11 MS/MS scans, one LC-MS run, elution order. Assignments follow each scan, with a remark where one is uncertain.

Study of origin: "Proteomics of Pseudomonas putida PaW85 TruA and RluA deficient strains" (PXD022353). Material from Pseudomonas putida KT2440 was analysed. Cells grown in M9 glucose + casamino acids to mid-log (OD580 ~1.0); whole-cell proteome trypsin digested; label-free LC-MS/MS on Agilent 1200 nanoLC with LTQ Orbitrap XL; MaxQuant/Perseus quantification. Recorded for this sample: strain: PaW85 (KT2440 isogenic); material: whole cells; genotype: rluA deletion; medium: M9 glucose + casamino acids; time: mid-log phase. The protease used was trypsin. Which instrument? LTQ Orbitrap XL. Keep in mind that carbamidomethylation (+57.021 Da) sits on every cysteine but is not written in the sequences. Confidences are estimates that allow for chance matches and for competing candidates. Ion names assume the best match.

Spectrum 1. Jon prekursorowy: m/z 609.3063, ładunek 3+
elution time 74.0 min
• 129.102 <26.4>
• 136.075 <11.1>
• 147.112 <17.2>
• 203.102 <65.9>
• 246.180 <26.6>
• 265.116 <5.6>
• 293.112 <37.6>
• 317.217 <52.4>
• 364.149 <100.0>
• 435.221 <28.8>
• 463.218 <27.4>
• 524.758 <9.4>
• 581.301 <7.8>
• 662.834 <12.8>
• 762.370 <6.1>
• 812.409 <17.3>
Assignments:
136.075  immonium Y
203.102  y2
463.218  int YLAD
524.758  b10++
581.301  b11++
662.834  b12++
812.409  b15++
Peptide: KLASSETHGHIYLADPS - 0.90
Molecular formula: C80H124N22O27
Precursor mass error: -1.9 ppm
Share of listed intensity explained: 34%
From protein: Glycosyl transferase, group 2 family protein (PP_1792, Q88LY4)
Organism: Pseudomonas putida

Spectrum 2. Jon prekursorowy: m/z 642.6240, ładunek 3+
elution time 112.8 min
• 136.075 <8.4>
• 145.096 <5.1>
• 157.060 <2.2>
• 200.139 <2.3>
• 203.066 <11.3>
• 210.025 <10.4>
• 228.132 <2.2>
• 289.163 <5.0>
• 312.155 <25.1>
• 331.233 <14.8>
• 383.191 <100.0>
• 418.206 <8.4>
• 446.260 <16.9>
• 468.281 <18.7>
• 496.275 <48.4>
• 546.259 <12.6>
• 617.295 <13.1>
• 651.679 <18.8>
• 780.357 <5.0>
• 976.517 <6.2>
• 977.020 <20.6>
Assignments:
136.075  immonium Y
203.066  b2
289.163  y3
418.206  y4
546.259  y5
617.295  y6
780.357  y7
Peptide: SDADLQKSWDYAQEGGR - 0.90
Molecular formula: C81H120N24O31
Precursor mass error: -2.6 ppm
Share of listed intensity explained: 18%
From protein: Formate-dependent phosphoribosylglycinamide formyltransferase (purT, Q88MW1)
Organism: Pseudomonas putida

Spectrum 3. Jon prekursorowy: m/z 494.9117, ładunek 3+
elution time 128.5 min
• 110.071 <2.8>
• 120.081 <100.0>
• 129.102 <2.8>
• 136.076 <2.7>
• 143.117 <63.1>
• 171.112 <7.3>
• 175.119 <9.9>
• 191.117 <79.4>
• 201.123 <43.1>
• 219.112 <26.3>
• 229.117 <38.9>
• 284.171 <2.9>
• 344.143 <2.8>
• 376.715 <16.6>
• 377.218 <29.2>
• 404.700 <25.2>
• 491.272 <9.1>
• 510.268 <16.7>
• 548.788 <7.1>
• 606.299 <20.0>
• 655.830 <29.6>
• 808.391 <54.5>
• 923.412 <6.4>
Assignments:
110.071  immonium H
120.081  immonium F
129.102  y1-H2O
191.117  a2
201.123  int LD-CO
219.112  b2
229.117  int LD
284.171  y2
344.143  int DLD
404.700  y7++
510.268  y4
606.299  y5-H2O
808.391  y7
923.412  y8
Peptide: AFLDLDPSNPEHK - 0.90
Molecular formula: C66H99N17O22
Precursor mass error: -1.2 ppm
Share of listed intensity explained: 71%
From protein: Phosphonate transport system-binding protein (ptxB, Q88PM6)
Organism: Pseudomonas putida

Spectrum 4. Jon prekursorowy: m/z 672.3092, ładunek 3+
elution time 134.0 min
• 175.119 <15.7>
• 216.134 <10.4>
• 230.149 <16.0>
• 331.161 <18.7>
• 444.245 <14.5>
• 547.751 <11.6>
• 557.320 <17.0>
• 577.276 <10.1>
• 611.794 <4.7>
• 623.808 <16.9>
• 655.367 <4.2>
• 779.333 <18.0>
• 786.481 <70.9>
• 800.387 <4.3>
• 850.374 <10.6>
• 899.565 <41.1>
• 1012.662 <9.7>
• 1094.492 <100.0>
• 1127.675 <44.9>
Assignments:
175.119  y1
547.751  y10++
577.276  y5
611.794  y11++
779.333  y7
800.387  y14++
850.374  y8
1094.492  y10
Peptide: AGGDDYLTKPFASDEMAAR - 0.90
Molecular formula: C86H131N23O31S
Precursor mass error: -2.2 ppm
Share of listed intensity explained: 40%
From protein: DNA-binding response regulator (PP_2907, Q88IU2)
Organism: Pseudomonas putida
Looks chimeric with: SKDLLITANLVR, 2+, precursor 671.91. Ions: b2 216.134, b3 331.161, b4 444.245, y7 786.481, y8 899.565, y10 1127.675

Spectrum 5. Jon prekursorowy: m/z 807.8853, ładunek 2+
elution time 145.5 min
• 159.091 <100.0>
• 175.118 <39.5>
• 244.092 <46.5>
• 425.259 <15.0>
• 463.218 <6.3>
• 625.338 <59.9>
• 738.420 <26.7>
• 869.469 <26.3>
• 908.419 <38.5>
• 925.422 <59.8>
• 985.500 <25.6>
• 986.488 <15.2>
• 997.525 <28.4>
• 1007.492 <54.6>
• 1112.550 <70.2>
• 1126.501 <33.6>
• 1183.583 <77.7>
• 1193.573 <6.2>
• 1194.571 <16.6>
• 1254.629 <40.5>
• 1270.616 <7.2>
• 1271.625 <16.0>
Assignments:
175.118  y1
244.092  int DQ
425.259  y3
625.338  y5
738.420  y6
869.469  y7
997.525  y8
1112.550  y9
1183.583  y10
1254.629  y11
Peptide: AGMTAADQMIAEHLR - 0.99
Molecular formula: C66H111N21O22S2
Precursor mass error: -5.8 ppm
Share of listed intensity explained: 53%
From protein: GTPase Der (der, Q88PJ3)
Organism: Pseudomonas putida
Looks chimeric with: RYFPQSEVWVSNPTWDNHR, 3+, precursor 806.72. Ions: b7 908.419, y7 925.422, b8 1007.492, y9 1126.501, b9 1193.573

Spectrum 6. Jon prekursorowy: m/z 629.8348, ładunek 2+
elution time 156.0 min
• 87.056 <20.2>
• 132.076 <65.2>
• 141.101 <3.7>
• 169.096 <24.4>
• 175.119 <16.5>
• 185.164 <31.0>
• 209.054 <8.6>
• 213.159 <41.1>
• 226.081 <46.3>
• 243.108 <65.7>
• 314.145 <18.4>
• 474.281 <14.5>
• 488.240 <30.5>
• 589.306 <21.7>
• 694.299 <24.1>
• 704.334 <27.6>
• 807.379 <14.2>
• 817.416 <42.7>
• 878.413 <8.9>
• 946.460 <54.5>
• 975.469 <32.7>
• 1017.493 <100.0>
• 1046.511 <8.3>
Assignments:
175.119  y1
185.164  a2
213.159  b2
488.240  y8++
694.299  y5
807.379  y6
878.413  y7
975.469  y8
1046.511  y9
Peptide: LVAPAIIDMCR - 0.99
Molecular formula: C54H95N15O15S2
Precursor mass error: -1.8 ppm
Share of listed intensity explained: 29%
From protein: Siroheme synthase (cysG, Q88FT3)
Organism: Pseudomonas putida
Looks chimeric with: NQAELDDLWR, 2+, precursor 630.30. Ions: b2 243.108, b3 314.145, y3 474.281, y4 589.306, y5 704.334, y6 817.416, y7 946.460, y8 1017.493

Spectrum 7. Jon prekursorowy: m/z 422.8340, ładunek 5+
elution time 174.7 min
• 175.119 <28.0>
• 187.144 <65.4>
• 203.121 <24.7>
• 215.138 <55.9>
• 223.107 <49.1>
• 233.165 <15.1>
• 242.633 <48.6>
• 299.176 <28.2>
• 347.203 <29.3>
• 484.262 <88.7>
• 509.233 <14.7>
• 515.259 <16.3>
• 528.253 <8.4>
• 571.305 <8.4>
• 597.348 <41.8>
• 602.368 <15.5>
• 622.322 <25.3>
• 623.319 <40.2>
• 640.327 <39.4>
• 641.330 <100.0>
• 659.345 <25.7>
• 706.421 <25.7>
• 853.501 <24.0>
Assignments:
175.119  y1
187.144  int LT-CO
215.138  int LT
242.633  y4++
299.176  y5++
347.203  y3
484.262  y4
515.259  y9-H2O++
597.348  y5
706.421  b6
853.501  b7
Peptide: LLTHLQFPLEASYLHATR - 0.90
Molecular formula: C98H152N26O26
Precursor mass error: -1.7 ppm
Share of listed intensity explained: 55%
From protein: Hypoxanthine-guanine phosphoribosyltransferase (PP_0747, Q88PV1)
Organism: Pseudomonas putida

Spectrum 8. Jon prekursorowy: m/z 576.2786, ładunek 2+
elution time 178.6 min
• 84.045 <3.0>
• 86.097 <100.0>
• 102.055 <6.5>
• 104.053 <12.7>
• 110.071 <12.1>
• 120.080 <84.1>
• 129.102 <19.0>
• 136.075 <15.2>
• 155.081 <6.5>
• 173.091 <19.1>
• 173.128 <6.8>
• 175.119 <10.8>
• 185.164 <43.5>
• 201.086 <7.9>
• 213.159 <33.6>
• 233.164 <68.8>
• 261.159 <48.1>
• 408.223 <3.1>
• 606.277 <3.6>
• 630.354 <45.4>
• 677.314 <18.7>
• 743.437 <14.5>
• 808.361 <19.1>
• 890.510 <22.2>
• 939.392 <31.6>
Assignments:
86.097  immonium L/I
104.053  immonium M
175.119  y1
185.164  a2
213.159  b2
606.277  y4
677.314  y5
808.361  y6
939.392  y7
Peptide: VLMMAWMNR - 0.99
Molecular formula: C50H82N14O11S3
Precursor mass error: -2.0 ppm
Share of listed intensity explained: 42%
From protein: Phosphoribosyl-AMP cyclohydrolase (hisI, Q88D15)
Organism: Pseudomonas putida

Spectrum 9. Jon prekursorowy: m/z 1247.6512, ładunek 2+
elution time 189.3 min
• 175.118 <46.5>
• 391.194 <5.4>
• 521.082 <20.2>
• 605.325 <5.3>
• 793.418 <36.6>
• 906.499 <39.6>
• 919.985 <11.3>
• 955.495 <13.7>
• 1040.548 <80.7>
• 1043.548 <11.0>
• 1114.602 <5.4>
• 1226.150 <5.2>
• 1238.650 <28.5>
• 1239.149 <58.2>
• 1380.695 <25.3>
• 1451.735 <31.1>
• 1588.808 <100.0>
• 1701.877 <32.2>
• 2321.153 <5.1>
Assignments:
175.118  y1
391.194  y3
605.325  y5
793.418  b8
906.499  b9
919.985  y16++
955.495  y17++
1040.548  y19++
1043.548  b10
1114.602  b11
1238.650  precursor-H2O++
1239.149  precursor-NH3++
1380.695  y12
1451.735  y13
1588.808  y14
1701.877  y15
Peptide: TVVDGIAHIHASFNNTIVTITDR - 0.90
Molecular formula: C109H176N32O35
Precursor mass error: -3.9 ppm
Share of listed intensity explained: 95%
From protein: Small ribosomal subunit protein uS11 (rpsK, P59374)
Organism: Pseudomonas putida

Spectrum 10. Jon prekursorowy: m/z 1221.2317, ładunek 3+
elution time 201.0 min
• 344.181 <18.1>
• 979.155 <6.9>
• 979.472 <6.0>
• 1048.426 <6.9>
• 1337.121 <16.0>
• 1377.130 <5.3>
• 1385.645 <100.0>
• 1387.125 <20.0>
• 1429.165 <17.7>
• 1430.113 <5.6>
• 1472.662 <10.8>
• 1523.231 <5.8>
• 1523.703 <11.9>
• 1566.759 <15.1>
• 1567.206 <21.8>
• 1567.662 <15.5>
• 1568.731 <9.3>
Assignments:
344.181  b3
1337.121  y22++
1377.130  y23-NH3++
1385.645  y23++
1429.165  y24++
1472.662  y25++
1568.731  y13
Peptide: TLEWSTSSPPPFYNFAHMPEKVGLDCWHEAK - 0.60 / something else - 0.40

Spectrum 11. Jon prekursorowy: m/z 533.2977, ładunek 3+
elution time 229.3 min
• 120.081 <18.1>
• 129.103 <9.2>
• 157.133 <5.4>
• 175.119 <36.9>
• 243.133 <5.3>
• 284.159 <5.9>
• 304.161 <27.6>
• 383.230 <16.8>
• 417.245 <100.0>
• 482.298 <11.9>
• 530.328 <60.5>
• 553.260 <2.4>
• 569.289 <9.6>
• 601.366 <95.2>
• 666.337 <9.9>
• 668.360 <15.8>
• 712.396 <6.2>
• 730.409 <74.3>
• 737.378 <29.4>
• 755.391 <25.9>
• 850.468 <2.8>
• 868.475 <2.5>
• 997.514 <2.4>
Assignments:
175.119  y1
243.133  int LE
284.159  b3
304.161  y2
383.230  b4
417.245  y3
482.298  b5
530.328  y4
569.289  int PSVVAD
601.366  y5
668.360  b7
712.396  y6-H2O
730.409  y6
737.378  b8-H2O
755.391  b8
850.468  b9-H2O
868.475  b9
997.514  b10
Peptide: VPSVVADSLEAIIER - 0.98
Molecular formula: C70H120N18O24
Precursor mass error: -0.6 ppm
Share of listed intensity explained: 92%
From protein: UDP-N-acetylmuramate--L-alanyl-gamma-D-glutamyl-meso-2,6-diaminoheptandioate ligase (mpl, Q88QE7)
Organism: Pseudomonas putida